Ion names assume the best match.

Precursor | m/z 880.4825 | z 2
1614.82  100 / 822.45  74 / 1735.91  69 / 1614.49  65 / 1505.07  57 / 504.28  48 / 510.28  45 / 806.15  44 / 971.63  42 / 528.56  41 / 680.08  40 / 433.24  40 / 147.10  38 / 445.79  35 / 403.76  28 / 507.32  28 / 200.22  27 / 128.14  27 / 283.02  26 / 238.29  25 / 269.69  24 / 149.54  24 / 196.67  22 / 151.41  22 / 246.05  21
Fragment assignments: y4 at 433.24, y5 at 504.28, b5 at 510.28, b8 at 822.45
Sequence: GQPARPSKPISHATGQK (prob. 90%)
Modified residues: none | Elemental formula: C75H126N26O23 | Share of listed intensity explained: 20% | Bond coverage: 4 of 16 | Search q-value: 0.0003 | Species: Schistosoma mansoni | Measured neutral mass: 1758.950 Da | Residues the ladder does not order: G1-R5, P6-K8, P9-H12, T14-K17

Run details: The sample originates from Schistosoma mansoni. Conditions of this sample: material: esophageal fragment; time: adult, 45 days after mouse infection. The digestion used trypsin.